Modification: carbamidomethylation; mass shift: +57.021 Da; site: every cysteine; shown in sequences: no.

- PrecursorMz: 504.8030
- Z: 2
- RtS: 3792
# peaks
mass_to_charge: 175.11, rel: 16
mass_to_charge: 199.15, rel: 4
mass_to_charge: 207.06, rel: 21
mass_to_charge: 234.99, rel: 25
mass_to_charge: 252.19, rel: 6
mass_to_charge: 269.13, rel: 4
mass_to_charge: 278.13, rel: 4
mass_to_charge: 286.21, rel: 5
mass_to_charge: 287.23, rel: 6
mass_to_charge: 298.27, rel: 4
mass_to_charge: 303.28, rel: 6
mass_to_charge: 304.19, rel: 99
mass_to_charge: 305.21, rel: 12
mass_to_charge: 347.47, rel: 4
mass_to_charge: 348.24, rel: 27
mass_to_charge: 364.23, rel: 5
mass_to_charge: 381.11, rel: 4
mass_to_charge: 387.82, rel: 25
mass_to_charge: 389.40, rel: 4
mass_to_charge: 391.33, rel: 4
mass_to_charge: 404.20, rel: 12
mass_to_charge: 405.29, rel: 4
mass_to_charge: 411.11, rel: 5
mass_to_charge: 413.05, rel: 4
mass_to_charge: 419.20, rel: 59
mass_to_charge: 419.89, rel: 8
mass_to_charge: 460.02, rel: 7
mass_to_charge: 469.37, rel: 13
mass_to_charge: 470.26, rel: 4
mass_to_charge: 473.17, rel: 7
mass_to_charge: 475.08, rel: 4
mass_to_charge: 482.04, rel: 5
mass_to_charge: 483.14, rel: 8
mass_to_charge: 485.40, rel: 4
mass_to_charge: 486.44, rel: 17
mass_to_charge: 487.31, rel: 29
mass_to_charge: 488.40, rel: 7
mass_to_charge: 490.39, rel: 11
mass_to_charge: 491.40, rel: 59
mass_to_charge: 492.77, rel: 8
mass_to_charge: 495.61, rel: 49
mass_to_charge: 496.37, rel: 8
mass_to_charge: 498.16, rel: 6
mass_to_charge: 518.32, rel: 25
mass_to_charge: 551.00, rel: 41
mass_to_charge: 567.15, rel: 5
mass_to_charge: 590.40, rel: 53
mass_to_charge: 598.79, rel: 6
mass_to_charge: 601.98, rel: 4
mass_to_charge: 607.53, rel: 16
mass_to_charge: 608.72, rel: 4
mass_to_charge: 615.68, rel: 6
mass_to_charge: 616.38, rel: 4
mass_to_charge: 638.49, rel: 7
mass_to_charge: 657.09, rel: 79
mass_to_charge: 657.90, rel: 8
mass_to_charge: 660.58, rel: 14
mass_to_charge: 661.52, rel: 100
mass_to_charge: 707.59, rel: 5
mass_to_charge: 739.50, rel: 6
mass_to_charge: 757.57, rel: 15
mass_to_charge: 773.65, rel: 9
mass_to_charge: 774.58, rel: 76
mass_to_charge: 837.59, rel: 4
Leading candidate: AYLAVPAAPK[+8.0142]
Confidence: 99%
Other contenders: n/a
Modified residues: a heavy SILAC label on K10; Cleavages seen: 6 of 9; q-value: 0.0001; Stretches of unproven order: P6-A8, P9-K10
Interpreted peaks: 207.06: a2, 234.99: b2, 252.19: y2, 348.24: b3, 387.82: y8²⁺, 391.33: a4, 419.20: b4, 469.37: y9²⁺, 491.40: y5, 495.61: parent-H2O²⁺, 518.32: b5, 590.40: y6, 661.52: y7, 739.50: b8-H2O, 757.57: b8 or y8-NH3, 774.58: y8

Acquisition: The sample was prepared from Staphylococcus aureus subsp. aureus str. Newman. Peptides were generated by digestion with trypsin. Fragmentation by CID. Fragment masses are of low resolution, good to about 0.5 m/z.